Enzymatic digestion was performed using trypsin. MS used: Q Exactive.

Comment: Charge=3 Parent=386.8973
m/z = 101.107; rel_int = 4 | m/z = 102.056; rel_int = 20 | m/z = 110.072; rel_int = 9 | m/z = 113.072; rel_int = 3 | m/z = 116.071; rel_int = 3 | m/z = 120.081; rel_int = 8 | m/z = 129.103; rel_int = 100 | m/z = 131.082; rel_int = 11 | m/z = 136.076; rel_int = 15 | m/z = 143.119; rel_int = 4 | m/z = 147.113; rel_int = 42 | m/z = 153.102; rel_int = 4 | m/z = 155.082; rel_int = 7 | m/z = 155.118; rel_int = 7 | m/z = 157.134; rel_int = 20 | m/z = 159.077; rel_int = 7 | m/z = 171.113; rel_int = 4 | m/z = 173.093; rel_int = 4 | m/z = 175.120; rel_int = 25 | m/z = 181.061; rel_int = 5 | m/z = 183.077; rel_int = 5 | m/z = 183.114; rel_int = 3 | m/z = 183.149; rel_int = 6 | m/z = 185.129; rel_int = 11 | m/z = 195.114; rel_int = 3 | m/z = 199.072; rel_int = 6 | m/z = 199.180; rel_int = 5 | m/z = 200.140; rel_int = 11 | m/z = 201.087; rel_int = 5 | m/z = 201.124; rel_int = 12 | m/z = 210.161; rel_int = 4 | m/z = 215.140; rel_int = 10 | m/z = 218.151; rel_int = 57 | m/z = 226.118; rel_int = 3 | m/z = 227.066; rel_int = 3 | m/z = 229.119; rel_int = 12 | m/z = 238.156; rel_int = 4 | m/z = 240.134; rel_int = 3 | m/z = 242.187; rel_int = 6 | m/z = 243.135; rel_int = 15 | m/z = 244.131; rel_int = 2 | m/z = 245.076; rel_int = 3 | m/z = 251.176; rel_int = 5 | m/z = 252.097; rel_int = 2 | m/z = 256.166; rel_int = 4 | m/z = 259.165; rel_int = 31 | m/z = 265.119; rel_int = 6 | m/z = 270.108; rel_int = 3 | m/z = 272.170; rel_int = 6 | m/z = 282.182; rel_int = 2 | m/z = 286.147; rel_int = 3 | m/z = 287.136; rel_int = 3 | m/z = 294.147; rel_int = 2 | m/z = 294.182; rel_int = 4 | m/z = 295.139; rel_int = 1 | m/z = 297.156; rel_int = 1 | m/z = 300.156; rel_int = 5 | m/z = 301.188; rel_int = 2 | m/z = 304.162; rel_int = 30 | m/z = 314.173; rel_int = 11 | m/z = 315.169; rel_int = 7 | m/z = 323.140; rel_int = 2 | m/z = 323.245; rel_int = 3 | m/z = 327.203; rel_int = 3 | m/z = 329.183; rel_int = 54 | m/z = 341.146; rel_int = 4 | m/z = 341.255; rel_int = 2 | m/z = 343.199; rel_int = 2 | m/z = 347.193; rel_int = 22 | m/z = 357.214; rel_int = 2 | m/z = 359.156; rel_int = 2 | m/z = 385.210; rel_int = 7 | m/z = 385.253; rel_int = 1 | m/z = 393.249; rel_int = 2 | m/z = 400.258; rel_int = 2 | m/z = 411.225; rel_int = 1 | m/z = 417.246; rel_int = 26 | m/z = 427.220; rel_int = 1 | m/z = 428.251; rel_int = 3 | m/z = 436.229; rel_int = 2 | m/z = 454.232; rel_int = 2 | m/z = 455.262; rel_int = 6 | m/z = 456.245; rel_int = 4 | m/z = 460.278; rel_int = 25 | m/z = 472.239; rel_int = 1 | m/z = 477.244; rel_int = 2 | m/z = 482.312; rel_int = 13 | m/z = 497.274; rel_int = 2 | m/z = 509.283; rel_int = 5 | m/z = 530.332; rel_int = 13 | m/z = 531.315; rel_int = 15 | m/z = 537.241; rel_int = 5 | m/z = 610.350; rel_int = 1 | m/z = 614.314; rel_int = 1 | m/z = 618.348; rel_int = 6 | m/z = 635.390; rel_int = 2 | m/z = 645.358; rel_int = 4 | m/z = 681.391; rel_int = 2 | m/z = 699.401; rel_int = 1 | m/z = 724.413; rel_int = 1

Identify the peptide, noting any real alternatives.
IKVEASAIEAK
Match confidence: firm, 99%
Runners-up: nothing close

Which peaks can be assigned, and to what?
101.11 -> imm. K, 102.06 -> imm. E, 129.10 -> y1-H2O, 147.11 -> y1, 200.14 -> y2-H2O, 201.12 -> y2-NH3, 218.15 -> y2, 242.19 -> b2, 300.16 -> int(VEA), 314.17 -> int(AIE), 323.25 -> b3-H2O, 329.18 -> y3-H2O, 341.26 -> b3, 343.20 -> int(ASAI), 347.19 -> y3, 357.21 -> int(KVE), 359.16 -> int(EASA), 385.21 -> int(AIEA), 428.25 -> int(KVEA), 460.28 -> y4, 531.32 -> y5, 618.35 -> y6, 681.39 -> b7-H2O, 699.40 -> b7

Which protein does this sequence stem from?
ArgE/DapE family peptidase (HMPREF9195_02074, A0AA87TE75, Treponema medium), residues 301 to 311.

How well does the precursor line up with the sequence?
The calculated m/z comes out at 386.8958, for an error of +3.9 ppm.

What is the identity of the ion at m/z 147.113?
m/z 147.113 = y1; the last residue (K), charge 1+.

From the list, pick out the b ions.
b2, b3 and b7.